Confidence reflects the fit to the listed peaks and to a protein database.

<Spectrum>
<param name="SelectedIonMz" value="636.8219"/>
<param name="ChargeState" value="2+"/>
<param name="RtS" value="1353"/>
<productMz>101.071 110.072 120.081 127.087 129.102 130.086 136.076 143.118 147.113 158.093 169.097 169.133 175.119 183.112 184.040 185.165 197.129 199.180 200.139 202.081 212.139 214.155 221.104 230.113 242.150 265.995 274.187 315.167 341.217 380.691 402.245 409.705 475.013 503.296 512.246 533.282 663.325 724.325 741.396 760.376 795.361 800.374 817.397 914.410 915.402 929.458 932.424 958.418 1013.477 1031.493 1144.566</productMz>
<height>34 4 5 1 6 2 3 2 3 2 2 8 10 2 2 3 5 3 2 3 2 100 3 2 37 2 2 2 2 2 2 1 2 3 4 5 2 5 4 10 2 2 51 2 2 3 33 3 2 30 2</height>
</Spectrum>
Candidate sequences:
#1 [+57.0215]-ALVDGPC[+57.0215]TQVR: favoured
Peak assignments: 214.155 [a2+] | 817.397 [y7+] | 242.150 [b2+] | 101.071 [a1+] | 932.424 [y8+] | 1031.493 [y9+] | 760.376 [y6+] | 175.119 [y1+] | 503.296 [y4+] | 341.217 [b3+] | 380.691 [y6++] | 800.374 [y7-NH3+] | 402.245 [y3+] | 1013.477 [y9-H2O+] | 915.402 [y8-NH3+] | 914.410 [y8-H2O+] | 274.187 [y2+] | 1144.566 [y10+] | 230.113 [internal TQ] | 158.093 [y1-NH3+] | 663.325 [y5+]

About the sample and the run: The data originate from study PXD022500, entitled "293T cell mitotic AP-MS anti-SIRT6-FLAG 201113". Sample origin: Homo sapiens. Digest: trypsin. Acquired on Q Exactive HF with HCD.